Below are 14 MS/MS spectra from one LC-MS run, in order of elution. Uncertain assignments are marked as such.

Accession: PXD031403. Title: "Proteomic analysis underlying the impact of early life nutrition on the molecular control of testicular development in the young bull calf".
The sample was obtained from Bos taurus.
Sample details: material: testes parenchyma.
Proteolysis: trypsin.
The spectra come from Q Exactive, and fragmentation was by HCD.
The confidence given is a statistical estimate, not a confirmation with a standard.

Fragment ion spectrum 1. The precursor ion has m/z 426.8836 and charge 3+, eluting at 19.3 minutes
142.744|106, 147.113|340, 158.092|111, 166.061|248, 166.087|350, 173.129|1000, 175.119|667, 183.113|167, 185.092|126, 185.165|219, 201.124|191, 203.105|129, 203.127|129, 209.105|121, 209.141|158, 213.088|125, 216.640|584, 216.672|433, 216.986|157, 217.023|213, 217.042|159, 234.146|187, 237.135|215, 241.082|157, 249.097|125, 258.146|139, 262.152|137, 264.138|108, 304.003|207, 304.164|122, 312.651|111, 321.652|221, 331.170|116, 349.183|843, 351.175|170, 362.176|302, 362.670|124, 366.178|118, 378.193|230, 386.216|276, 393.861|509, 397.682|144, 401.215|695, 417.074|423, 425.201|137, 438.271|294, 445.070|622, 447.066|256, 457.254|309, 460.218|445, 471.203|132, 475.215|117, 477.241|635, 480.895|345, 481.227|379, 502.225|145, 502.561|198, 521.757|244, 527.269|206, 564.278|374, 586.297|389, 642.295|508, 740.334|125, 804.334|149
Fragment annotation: 175.119 [y1], 386.216 [y3], 457.254 [y4], 586.297 [y5], 521.757 [y9(2+)], 393.861 [y10(3+)], 237.135 [b2], 158.092 [y1-17], 209.141 [a2]
Assignment: VHAFTHEAPNR - 0.99
PTMs: none
Molecular formula: C56H83N19O16
Precursor error: +1.9 ppm
Organism: Bos taurus
Observed mass: 1277.629 Da
Residues the ladder does not order: A3-H6, P9-N10

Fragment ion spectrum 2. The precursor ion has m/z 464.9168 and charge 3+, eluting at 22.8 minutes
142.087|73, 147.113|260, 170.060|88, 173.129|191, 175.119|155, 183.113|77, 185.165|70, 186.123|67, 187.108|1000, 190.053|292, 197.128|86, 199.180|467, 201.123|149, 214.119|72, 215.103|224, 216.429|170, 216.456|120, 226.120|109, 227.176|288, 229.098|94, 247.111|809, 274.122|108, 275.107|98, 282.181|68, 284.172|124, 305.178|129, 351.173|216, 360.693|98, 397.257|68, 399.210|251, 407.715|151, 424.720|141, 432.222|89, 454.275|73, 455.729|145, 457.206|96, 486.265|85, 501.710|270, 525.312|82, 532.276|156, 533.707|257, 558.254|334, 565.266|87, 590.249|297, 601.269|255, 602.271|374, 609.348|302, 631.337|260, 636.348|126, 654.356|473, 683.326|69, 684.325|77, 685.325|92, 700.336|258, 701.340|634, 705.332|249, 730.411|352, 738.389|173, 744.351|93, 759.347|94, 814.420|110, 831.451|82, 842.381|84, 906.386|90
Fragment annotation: 147.113 [y1], 397.257 [y3], 454.275 [y4], 214.119 [b2], 186.123 [a2]
Assignment: VNNVNGNQVGHIK - 0.90
PTMs: none
Molecular formula: C58H97N21O19
Precursor error: +1.2 ppm
Organism: Bos taurus
Observed mass: 1391.729 Da
Residues the ladder does not order: V1-N2, N3-V9, H11-I12

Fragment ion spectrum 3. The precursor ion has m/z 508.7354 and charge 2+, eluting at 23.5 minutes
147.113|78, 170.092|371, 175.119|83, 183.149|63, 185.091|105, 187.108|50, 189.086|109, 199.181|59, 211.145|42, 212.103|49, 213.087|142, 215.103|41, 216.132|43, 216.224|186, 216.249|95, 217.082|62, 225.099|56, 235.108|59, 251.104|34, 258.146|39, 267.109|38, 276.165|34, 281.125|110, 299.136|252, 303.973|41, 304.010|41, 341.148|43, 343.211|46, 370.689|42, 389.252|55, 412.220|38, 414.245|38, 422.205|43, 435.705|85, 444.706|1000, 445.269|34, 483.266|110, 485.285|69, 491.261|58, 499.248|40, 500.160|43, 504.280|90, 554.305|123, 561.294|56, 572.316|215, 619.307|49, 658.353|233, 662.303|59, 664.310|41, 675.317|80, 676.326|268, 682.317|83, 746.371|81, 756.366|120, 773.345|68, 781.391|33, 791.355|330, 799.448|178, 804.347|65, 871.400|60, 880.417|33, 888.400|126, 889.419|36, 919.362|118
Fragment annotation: 175.119 [y1], 276.165 [y2], 389.252 [y3], 504.280 [y4], 619.307 [y5], 676.326 [y6], 791.355 [y7], 888.400 [y8], 444.706 [y8(2+)], 341.148 [b4], 773.345 [y7-18], 435.705 [y8-18(2+)], 500.160 [internal PDGDD]
Assignment: GAPDGDDLTR - 0.99
PTMs: none
Molecular formula: C40H65N13O18
Precursor error: -0.8 ppm
Organism: Bos taurus
Observed mass: 1015.456 Da
Residues the ladder does not order: G1-A2

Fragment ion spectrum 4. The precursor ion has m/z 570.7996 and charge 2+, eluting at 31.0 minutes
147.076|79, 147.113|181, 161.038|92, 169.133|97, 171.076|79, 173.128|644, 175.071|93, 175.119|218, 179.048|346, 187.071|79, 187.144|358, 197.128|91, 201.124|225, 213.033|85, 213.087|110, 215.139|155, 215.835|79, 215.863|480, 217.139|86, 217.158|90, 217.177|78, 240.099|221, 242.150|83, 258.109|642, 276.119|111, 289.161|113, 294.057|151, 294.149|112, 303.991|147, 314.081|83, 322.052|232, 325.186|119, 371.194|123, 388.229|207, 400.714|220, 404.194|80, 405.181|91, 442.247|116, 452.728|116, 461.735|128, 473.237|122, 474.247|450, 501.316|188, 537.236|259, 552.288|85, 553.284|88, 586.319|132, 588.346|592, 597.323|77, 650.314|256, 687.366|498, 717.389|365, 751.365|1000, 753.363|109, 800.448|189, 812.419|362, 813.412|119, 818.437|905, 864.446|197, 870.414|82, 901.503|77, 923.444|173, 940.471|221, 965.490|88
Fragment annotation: 147.113 [y1], 597.323 [y5], 812.419 [y7], 940.471 [y8], 201.124 [b2], 923.444 [y8-17], 461.735 [y8-18(2+)], 173.128 [a2]
Assignment: SLQTNTYSVK - 0.90
PTMs: none
Molecular formula: C49H81N13O18
Precursor error: +2.1 ppm
Organism: Bos taurus
Observed mass: 1139.585 Da
Residues the ladder does not order: S1-L2, T4-N5, T6-V9
Another precursor seems to contribute: SSTITLDQM(+15.99)K/2 at m/z 570.28, with 175.071 [b2], 276.119 [b3], 294.149 [y2], 537.236 [y4], 650.314 [y5], 751.365 [y6], 864.446 [y7]

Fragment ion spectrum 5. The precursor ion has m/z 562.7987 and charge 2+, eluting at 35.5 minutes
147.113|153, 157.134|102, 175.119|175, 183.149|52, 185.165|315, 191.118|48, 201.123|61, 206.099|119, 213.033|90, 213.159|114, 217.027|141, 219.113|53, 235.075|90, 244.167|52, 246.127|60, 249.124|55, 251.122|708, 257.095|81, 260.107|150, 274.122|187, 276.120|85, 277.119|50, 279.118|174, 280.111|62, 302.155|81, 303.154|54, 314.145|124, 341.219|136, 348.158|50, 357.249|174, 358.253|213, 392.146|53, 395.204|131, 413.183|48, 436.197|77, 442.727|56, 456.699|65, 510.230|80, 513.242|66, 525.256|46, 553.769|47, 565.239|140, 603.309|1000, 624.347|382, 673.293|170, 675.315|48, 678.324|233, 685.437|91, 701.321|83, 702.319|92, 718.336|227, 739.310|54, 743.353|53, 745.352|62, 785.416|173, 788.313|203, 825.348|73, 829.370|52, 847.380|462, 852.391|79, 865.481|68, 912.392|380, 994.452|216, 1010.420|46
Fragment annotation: 175.119 [y1], 624.347 [y6], 865.481 [y8], 260.107 [b2], 678.324 [b6-17]
Assignment: VC(+57.02)LQPPPASR - 0.90
PTMs: carbamidomethylation on C2
Molecular formula: C48H81N15O14S
Precursor error: +1.8 ppm
Organism: Bos taurus
Observed mass: 1123.583 Da
Residues the ladder does not order: V1-C2, L3-Q4, P5-S9
Another precursor seems to contribute: MFEDPETTR/2 at m/z 563.25, with 279.118 [b2], 603.309 [y5], 718.336 [y6], 847.380 [y7], 994.452 [y8]

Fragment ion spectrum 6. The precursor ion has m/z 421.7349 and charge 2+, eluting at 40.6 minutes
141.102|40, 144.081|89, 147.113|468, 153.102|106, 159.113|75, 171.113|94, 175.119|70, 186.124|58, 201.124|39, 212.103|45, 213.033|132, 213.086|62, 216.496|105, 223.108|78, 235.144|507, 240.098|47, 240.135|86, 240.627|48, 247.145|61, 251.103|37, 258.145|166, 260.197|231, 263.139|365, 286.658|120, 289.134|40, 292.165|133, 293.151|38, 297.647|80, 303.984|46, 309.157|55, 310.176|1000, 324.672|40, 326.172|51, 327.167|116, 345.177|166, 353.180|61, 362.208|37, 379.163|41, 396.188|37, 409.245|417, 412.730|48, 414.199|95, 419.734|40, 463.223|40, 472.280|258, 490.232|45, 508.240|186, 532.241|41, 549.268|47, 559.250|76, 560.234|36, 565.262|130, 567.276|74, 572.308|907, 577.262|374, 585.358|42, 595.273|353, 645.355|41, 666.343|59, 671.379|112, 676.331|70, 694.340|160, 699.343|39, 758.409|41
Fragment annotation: 147.113 [y1], 260.197 [y2], 472.280 [y4], 585.358 [y5], 240.098 [b2-18], 353.180 [b3-18], 565.262 [b5-18], 412.730 [prec-18(2+)]
Assignment: QELPDLK - 0.90
PTMs: none
Molecular formula: C37H63N9O13
Precursor error: +0.8 ppm
Organism: Bos taurus
Observed mass: 841.455 Da
Residues the ladder does not order: Q1-E2, P4-D5
Another precursor seems to contribute: KESYSVYVYK/3 at m/z 422.55, with 258.145 [b2], 310.176 [y2], 345.177 [b3], 409.245 [y3], 508.240 [b4], 572.308 [y4], 595.273 [b5], 671.379 [y5], 694.340 [b6], 758.409 [y6]

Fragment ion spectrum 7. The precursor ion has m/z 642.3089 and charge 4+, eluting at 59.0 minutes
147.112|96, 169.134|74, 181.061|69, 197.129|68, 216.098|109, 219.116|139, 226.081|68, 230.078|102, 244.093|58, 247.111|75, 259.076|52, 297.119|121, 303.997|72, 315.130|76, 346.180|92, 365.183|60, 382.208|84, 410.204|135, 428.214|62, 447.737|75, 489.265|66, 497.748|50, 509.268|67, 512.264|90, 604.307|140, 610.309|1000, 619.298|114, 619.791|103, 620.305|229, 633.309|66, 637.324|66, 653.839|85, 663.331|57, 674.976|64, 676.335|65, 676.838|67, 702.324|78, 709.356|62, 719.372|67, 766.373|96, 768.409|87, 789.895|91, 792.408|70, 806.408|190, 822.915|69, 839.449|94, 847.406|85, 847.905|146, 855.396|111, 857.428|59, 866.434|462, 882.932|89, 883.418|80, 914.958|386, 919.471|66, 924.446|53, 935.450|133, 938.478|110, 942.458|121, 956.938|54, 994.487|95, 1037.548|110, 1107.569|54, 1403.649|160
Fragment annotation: 147.112 [y1], 792.408 [y7], 994.487 [y9], 497.748 [y9(2+)], 1107.569 [y10], 653.839 [y12(2+)], 789.895 [y15(2+)], 847.406 [y16(2+)], 882.932 [y17(2+)], 244.093 [b2], 315.130 [b3], 428.214 [b4], 709.356 [y13-17(2+)], 226.081 [b2-18], 297.119 [b3-18], 410.204 [b4-18], 509.268 [b5-18], 637.324 [b6-18], 855.396 [b8-18], 924.446 [b9-64], 216.098 [a2], 847.905 [y16(2+) 13C]
Assignment: ENALVQM(+15.99)ADGSQAQLAMSHLNGHK - 0.90
PTMs: oxidation on M7
Molecular formula: C105H172N34O37S2
Precursor error: +0.0 ppm
Organism: Bos taurus
Observed mass: 2565.206 Da
Residues the ladder does not order: E1-N2, V5-M7, G10-Q12, A13-Q14, A16-M17, S18-H23

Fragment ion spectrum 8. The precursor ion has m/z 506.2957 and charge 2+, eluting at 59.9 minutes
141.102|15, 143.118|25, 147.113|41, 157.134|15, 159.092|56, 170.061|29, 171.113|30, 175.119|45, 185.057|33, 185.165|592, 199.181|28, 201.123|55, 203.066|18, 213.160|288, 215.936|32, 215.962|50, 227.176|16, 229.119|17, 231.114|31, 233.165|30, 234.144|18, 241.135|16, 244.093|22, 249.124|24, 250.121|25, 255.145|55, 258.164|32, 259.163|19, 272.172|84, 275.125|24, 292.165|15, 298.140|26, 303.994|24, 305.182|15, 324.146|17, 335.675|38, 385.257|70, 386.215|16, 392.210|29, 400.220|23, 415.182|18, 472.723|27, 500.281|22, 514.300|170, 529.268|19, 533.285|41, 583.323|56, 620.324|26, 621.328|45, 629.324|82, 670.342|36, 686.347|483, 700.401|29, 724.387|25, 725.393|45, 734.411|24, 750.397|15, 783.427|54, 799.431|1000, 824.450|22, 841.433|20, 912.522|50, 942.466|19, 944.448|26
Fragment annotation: 175.119 [y1], 272.172 [y2], 385.257 [y3], 514.300 [y4], 629.324 [y5], 686.347 [y6], 799.431 [y7], 400.220 [y7(2+)], 912.522 [y8], 213.160 [b2], 255.145 [y2-17], 185.165 [a2], 143.118 [internal LG-28], 171.113 [internal LG], 199.181 [internal IL-28], 227.176 [internal IL], 415.182 [internal LGDE]
Assignment: VILGDELPR - 0.99
PTMs: none
Molecular formula: C45H78N12O14
Precursor error: +0.8 ppm
Organism: Bos taurus
Observed mass: 1010.577 Da
Residues the ladder does not order: none

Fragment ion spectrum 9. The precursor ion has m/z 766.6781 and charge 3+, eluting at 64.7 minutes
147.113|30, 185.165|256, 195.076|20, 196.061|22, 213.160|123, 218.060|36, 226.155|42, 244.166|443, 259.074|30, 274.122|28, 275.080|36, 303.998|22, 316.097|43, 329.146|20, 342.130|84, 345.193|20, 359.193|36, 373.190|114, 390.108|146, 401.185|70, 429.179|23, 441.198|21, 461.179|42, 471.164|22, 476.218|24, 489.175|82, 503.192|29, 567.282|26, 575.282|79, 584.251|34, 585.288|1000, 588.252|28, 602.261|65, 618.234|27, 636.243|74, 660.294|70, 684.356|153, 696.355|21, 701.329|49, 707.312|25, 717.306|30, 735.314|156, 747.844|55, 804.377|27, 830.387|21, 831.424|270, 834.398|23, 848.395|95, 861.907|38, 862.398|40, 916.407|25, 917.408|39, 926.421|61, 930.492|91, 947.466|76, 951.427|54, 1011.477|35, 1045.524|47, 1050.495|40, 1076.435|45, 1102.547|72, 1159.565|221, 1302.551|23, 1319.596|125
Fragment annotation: 951.427 [y8], 476.218 [y8(2+)], 1050.495 [y9], 575.282 [y10(2+)], 747.844 [y13(2+)], 861.907 [y15(2+)], 926.421 [y16(2+)], 1011.477 [y18(2+)], 917.408 [y16-18(2+)], 259.074 [b2-18], 316.097 [b3-18], 429.179 [b4-18]
Assignment: EM(+15.99)GIEDISEEVVSSHQSYSR - 0.90
PTMs: oxidation on M2
Molecular formula: C94H148N26O39S
Precursor error: +0.3 ppm
Organism: Bos taurus
Observed mass: 2297.012 Da
Residues the ladder does not order: E1-M2, G3-I4, D6-I7, S8-E10, S13-R20
Another precursor seems to contribute: VLC(+57.02)GGDVFVPEDPK/2 at m/z 766.38, with 147.113 [y1], 213.160 [b2], 244.166 [y2], 359.193 [y3], 373.190 [b3], 585.288 [y5], 602.261 [b6], 684.356 [y6], 701.329 [b7], 831.424 [y7], 848.395 [b8], 930.492 [y8], 947.466 [b9], 1045.524 [y9], 1102.547 [y10], 1159.565 [y11], 1319.596 [y12]

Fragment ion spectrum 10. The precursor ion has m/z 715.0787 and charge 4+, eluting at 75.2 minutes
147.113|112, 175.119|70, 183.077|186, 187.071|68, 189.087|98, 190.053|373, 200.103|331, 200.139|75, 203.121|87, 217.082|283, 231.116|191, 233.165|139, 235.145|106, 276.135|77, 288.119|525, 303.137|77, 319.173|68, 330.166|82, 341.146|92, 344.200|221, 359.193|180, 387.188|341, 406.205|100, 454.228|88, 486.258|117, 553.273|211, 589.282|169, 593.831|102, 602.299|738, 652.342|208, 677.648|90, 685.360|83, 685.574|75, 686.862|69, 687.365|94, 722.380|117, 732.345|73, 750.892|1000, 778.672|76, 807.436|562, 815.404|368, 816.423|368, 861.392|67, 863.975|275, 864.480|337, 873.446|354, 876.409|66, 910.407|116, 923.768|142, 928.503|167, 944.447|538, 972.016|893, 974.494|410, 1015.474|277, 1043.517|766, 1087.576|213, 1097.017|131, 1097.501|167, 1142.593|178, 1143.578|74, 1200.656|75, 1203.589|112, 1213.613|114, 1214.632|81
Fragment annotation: 147.113 [y1], 1015.474 [y17(2+)], 190.053 [b1], 303.137 [b2], 231.116 [y4-17(2+)]
Assignment: (+42.01)-M(+15.99)LSFQYPDVYRDETAVQDYHGHK - 0.60
Observed mass: 2856.286 Da
Another precursor seems to contribute: SEAVVEYVFSGSR/2 at m/z 715.35, with 175.119 [y1], 217.082 [b2], 288.119 [b3], 319.173 [y3], 387.188 [b4], 406.205 [y4], 486.258 [b5], 553.273 [y5], 652.342 [y6], 815.404 [y7], 944.447 [y8], 1043.517 [y9], 1213.613 [y11]

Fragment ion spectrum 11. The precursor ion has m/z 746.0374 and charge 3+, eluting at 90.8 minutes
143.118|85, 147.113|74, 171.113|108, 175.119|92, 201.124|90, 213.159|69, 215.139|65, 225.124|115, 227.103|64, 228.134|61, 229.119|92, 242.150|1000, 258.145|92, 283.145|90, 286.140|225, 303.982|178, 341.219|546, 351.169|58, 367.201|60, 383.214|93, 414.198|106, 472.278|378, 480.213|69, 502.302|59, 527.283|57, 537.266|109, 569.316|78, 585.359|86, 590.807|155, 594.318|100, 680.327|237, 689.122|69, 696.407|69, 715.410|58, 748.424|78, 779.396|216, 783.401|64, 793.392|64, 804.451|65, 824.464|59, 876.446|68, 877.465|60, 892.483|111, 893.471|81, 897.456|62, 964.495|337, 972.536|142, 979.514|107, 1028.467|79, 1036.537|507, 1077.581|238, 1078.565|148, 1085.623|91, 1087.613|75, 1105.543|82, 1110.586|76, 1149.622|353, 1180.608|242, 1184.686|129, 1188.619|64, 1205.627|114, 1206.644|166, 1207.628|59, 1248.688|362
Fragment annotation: 175.119 [y1], 569.316 [y5], 897.456 [y8], 1180.608 [y11], 590.807 [y11(2+)], 229.119 [b2], 286.140 [b3], 201.124 [a2], 258.145 [a3]
Assignment: LDGAEWGVDLPSVEAQLGSHR - 0.90
PTMs: none
Molecular formula: C97H150N28O33
Precursor error: -0.7 ppm
Organism: Bos taurus
Observed mass: 2235.090 Da
Residues the ladder does not order: L1-D2, A4-L10, P11-V13, E14-Q16, L17-H20
Another precursor seems to contribute: IQVLGSLVSLEM(+15.99)GK/2 at m/z 745.42, with 147.113 [y1], 242.150 [b2], 341.219 [b3], 351.169 [y3], 480.213 [y4], 680.327 [y6], 779.396 [y7], 892.483 [y8], 979.514 [y9], 1036.537 [y10], 1149.622 [y11], 1248.688 [y12]

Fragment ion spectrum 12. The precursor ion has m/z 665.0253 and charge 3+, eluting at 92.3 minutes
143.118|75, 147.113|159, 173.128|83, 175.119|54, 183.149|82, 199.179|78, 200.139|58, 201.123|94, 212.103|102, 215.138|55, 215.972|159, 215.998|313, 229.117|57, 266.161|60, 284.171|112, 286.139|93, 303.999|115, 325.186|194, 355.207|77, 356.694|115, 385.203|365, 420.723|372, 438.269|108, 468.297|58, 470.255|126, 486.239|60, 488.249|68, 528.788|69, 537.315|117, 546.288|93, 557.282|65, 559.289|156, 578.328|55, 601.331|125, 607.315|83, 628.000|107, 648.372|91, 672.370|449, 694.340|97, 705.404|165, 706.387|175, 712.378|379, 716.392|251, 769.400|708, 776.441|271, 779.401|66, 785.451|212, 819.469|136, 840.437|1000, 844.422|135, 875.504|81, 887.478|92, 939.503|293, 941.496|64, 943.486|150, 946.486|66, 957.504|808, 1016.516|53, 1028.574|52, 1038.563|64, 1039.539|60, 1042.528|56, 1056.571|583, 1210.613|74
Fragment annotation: 147.113 [y1], 546.288 [y5], 716.392 [y7], 946.486 [y9], 607.315 [b5], 706.387 [b6], 819.469 [b7]
Assignment: ENHILVLLDTEGLGNVEK - 0.90
PTMs: none
Molecular formula: C87H145N23O30
Precursor error: +0.7 ppm
Organism: Bos taurus
Observed mass: 1992.054 Da
Residues the ladder does not order: E1-L5, L8-D9, T10-E11, G12-L13, G14-E17
Another precursor seems to contribute: IPNIYAIGDVVAGPM(+15.99)LAHK/3 at m/z 665.70, with 284.171 [y2], 325.186 [b3], 355.207 [y3], 438.269 [b4], 601.331 [b5], 672.370 [b6], 712.378 [y6], 769.400 [y7], 785.451 [b7], 840.437 [y8], 939.503 [y9], 957.504 [b9], 1056.571 [b10]

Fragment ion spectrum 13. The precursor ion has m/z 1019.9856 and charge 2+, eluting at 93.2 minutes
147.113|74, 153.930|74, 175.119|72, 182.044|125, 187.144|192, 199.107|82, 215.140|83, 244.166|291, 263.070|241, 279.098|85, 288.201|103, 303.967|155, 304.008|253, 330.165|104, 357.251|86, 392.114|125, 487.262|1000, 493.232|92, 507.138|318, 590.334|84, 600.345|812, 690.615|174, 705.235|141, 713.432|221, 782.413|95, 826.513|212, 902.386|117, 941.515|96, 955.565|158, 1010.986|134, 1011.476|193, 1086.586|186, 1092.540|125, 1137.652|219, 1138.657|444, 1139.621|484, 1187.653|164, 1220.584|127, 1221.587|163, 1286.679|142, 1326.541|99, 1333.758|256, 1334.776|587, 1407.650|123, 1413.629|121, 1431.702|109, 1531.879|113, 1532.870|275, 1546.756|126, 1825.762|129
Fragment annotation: 175.119 [y1], 487.262 [y5], 600.345 [y6], 713.432 [y7], 826.513 [y8], 955.565 [y9], 1086.586 [y10], 1187.653 [y11], 1431.702 [y13], 1546.756 [y14], 215.140 [b2], 330.165 [b3], 493.232 [b4], 1326.541 [b11], 187.144 [a2], 1010.986 [prec-18(2+)], 1011.476 [prec-17(2+)]
Assignment: TLDYDDETMELILPSGAR - 0.99
PTMs: none
Molecular formula: C87H139N21O33S
Precursor error: +0.1 ppm
Organism: Bos taurus
Observed mass: 2037.957 Da
Residues the ladder does not order: T1-L2, D6-E7, P14-A17

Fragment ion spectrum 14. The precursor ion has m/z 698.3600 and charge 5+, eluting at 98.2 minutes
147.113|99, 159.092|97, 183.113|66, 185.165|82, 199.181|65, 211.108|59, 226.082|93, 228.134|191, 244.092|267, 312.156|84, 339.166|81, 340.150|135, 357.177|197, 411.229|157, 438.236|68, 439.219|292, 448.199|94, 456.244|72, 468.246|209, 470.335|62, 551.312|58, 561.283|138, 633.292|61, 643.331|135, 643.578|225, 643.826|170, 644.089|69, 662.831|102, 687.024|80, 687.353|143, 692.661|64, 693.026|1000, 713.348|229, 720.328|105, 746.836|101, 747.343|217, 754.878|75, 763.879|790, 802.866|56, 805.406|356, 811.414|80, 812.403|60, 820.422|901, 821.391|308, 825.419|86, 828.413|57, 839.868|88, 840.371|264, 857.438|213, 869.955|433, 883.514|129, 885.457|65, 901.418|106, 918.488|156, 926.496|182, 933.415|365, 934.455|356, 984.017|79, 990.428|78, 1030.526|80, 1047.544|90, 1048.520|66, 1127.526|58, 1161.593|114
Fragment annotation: 147.113 [y1], 470.335 [y4], 643.331 [y16(3+)], 857.438 [y22(3+)], 448.199 [b3], 561.283 [b4], 805.406 [b6], 918.488 [b7]
Assignment: FHYLPFLPTTEDVYDC(+57.02)KVEHLGLNEPLLK - 0.90
PTMs: carbamidomethylation on C16
Molecular formula: C163H243N37O46S
Precursor error: +2.9 ppm
Observed mass: 3486.764 Da
Residues the ladder does not order: F1-Y3, P5-F6, P8-V13, Y14-E25, P26-L28
Another precursor seems to contribute: QDIVLTTYNILTHDYGTK/3 at m/z 699.03, with 244.092 [b2], 357.177 [b3], 456.244 [b4], 468.246 [y4], 720.328 [y6], 1047.544 [y9], 1161.593 [y10]